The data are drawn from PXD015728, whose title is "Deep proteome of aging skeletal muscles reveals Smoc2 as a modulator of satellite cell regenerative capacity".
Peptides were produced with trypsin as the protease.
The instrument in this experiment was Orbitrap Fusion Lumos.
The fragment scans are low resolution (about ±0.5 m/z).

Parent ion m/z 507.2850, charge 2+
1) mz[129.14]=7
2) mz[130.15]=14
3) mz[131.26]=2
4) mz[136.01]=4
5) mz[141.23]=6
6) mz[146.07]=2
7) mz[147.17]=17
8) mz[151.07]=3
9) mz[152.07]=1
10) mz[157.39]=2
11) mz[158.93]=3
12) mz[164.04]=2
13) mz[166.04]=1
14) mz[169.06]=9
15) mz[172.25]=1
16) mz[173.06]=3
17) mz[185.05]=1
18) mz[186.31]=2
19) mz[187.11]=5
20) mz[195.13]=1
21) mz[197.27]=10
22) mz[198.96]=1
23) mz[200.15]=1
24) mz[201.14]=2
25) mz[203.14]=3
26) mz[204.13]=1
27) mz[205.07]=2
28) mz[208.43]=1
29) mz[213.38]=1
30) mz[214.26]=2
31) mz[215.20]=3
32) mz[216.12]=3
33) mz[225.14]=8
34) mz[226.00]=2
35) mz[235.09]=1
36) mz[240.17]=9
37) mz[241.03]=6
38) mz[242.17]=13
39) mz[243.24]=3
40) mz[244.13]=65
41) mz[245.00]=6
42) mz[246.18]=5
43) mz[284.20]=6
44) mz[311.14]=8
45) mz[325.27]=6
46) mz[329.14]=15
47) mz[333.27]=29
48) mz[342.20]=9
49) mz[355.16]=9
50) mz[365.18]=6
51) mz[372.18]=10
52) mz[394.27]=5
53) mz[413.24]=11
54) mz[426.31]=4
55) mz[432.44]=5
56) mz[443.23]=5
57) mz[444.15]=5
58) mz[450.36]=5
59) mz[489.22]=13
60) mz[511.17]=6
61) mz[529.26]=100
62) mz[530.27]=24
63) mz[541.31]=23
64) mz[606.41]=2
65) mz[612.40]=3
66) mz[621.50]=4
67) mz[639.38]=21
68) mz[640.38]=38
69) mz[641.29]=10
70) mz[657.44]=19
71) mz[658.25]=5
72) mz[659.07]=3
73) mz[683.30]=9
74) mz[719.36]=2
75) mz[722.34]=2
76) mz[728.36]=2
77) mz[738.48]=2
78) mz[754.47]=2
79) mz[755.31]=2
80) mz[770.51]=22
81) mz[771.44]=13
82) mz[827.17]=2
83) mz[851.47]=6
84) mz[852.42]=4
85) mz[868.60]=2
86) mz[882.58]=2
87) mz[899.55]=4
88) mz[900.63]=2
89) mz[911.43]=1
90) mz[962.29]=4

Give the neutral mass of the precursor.
Subtract 1.00728 from the m/z and multiply the result by 2: 1012.555 Da.

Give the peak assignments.
147.17 [y1], 244.13 [y2], 529.26 [y4], 771.44 [y6], 770.51 [b6], 129.14 [y1-H2O], 130.15 [y1-NH3], 355.16 [y3-H2O], 640.38 [y5-H2O], 754.47 [y6-NH3], 225.14 [b2-H2O], 215.20 [a2], 530.27 [y4 isotope]

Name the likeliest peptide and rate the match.
- ELLEREPK (98%)